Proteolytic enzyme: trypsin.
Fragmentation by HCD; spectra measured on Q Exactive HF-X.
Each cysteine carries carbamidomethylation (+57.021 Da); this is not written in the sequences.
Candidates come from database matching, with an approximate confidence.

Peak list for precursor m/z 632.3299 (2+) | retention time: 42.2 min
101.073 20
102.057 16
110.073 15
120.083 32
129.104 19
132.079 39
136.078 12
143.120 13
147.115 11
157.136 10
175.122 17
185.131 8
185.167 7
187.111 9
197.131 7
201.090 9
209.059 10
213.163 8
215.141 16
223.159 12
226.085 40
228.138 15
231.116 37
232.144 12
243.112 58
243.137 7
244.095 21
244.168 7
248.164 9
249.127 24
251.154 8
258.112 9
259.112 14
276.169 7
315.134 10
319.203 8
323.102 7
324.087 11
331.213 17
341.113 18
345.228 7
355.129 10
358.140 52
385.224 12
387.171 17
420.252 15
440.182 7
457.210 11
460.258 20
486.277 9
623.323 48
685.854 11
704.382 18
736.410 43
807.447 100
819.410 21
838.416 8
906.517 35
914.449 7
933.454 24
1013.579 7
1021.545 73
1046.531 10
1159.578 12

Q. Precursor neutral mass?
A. Using (m/z − 1.00728) × 2, the mass is 1262.645 Da.

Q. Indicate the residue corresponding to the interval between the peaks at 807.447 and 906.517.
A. Measured gap 99.070 versus residue mass 99.068: a match to valine (V).

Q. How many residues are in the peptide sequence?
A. Peptide length = 11 residues.

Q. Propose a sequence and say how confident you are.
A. NQDVALYEVGR, probability 99%

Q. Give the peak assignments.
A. 101.073 -> immonium Q | 102.057 -> immonium E | 136.078 -> immonium Y | 157.136 -> AL-CO internal | 175.122 -> y1 | 185.131 -> AL internal | 226.085 -> b2-NH3 | 232.144 -> y2 | 243.112 -> b2 | 244.095 -> QD internal | 331.213 -> y3 | 341.113 -> b3-NH3 | 358.140 -> b3 | 440.182 -> b4-NH3 | 457.210 -> b4 | 460.258 -> y4 | 623.323 -> y5 | 736.410 -> y6 | 807.447 -> y7 | 906.517 -> y8 | 1021.545 -> y9

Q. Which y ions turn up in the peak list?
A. y1, y2, y3, y4, y5, y6, y7, y8 and y9.

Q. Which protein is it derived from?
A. Phenylalanine--tRNA ligase beta subunit (pheT, A0AAW9K3W0, Carnobacterium maltaromaticum), residues 574 to 584.

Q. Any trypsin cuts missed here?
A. No missed cleavages.